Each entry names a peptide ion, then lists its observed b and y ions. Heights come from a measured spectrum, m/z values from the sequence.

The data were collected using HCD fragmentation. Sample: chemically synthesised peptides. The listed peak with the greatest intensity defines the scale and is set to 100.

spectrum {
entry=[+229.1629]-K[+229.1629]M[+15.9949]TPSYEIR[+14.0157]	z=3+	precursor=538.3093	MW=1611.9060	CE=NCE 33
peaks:
189.135  32 [y1+] | 294.218  9 [b1++] | 302.219  100 [y2+] | 367.735  5 [b2++] | 389.708  2 [y6++] | 418.259  15 [b3++]
510.302  8 [b5++] | 591.833  8 [b6++] | 594.325  2 [y4+] | 656.355  98 [b7++] | 712.897  15 [b8++] | 778.409  32 [y6+]
879.457  5 [y7+] | 1026.492  1 [y8+]
}

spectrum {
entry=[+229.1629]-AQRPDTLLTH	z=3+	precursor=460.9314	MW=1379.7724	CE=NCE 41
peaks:
156.077  100 [y1+] | 257.124  11 [y2+] | 293.187  6 [b3++] | 301.207  11 [b1+] | 370.208  2 [y3+] | 399.227  67 [b5++]
429.266  12 [b2+] | 449.751  20 [b6++] | 506.293  12 [b7++] | 562.835  4 [b8++] | 585.367  1 [b3+] | 797.447  7 [b5+]
898.494  5 [b6+] | 1011.578  3 [b7+]
}

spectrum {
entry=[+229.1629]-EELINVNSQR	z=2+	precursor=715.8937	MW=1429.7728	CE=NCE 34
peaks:
175.119  100 [y1+] | 303.178  16 [y2+] | 359.213  76 [b1+] | 390.210  15 [y3+] | 488.255  80 [b2+] | 504.252  13 [y4+]
601.339  63 [b3+] | 603.321  11 [y5+] | 714.424  39 [b4+] | 717.364  21 [y6+] | 828.466  36 [b5+] | 830.448  16 [y7+]
927.535  15 [b6+] | 943.532  17 [y8+] | 1041.578  9 [b7+] | 1072.575  13 [y9+] | 1128.610  3 [b8+] | 1256.668  4 [b9+]
}

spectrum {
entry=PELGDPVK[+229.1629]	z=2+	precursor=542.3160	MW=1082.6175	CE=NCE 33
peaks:
227.103  51 [b2+] | 340.187  12 [b3+] | 344.216  3 [y4++] | 376.276  20 [y1+] | 429.268  1 [y6++] | 475.344  5 [y2+]
512.235  32 [b5+] | 572.397  100 [y3+] | 687.424  7 [y4+] | 744.445  17 [y5+] | 857.529  15 [y6+] | 986.572  3 [y7+]
}